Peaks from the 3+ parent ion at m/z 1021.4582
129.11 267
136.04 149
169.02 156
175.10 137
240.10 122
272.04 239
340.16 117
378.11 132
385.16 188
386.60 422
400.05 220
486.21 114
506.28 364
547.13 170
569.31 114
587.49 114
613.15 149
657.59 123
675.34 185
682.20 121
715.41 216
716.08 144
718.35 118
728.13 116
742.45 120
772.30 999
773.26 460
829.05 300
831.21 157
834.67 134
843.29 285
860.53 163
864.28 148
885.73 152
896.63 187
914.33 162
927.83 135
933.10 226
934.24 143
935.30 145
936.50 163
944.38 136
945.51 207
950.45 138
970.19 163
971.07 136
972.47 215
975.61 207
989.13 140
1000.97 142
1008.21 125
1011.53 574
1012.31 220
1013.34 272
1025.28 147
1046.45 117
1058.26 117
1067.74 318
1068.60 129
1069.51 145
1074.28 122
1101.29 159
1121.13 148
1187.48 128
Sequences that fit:
1) VERPSIFDENSDSETDDDPAAPQFQPR (0.99)
Molecular formula: C129H192N36O51
Theoretical neutral mass: 3061.3537 Da
Error: -0.3 ppm
Share of listed intensity explained: 43%
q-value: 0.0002
Taxon: Drosophila melanogaster
Measured neutral mass: 3061.353 Da
Order not shown by the fragments: V1-E2, P4-S5, F7-D8, E9-N10, S11-D18
Peak assignments:
129.11 267 ?
136.04 149 ?
169.02 156 ?
175.10 137 y1
240.10 122 ?
272.04 239 y2
340.16 117 ?
378.11 132 ?
385.16 188 b3
386.60 422 y6^2
400.05 220 y3
486.21 114 ?
506.28 364 y9^2
547.13 170 y4
569.31 114 b5
587.49 114 ?
613.15 149 ?
657.59 123 ?
675.34 185 y5
682.20 121 b6
715.41 216 ?
716.08 144 ?
718.35 118 ?
728.13 116 ?
742.45 120 ?
772.30 999 y6
773.26 460 y6 M+1
829.05 300 b7 or y15-NH3^2
831.21 157 ?
834.67 134 ?
843.29 285 y7
860.53 163 ?
864.28 148 ?
885.73 152 ?
896.63 187 ?
914.33 162 y8
927.83 135 ?
933.10 226 ?
934.24 143 ?
935.30 145 ?
936.50 163 ?
944.38 136 b8
945.51 207 y25^3
950.45 138 ?
970.19 163 ?
971.07 136 ?
972.47 215 ?
975.61 207 ?
989.13 140 ?
1000.97 142 ?
1008.21 125 ?
1011.53 574 y9
1012.31 220 ?
1013.34 272 ?
1025.28 147 ?
1046.45 117 ?
1058.26 117 ?
1067.74 318 ?
1068.60 129 ?
1069.51 145 ?
1074.28 122 ?
1101.29 159 ?
1121.13 148 ?
1187.48 128 b10

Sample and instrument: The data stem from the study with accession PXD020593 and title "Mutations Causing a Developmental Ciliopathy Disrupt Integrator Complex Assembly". Species in the dataset: Drosophila melanogaster and Homo sapiens. Sample conditions: strain: S2. The protease here was trypsin. The spectra were recorded on Orbitrap Fusion. Fragment tolerance: 0.5 m/z.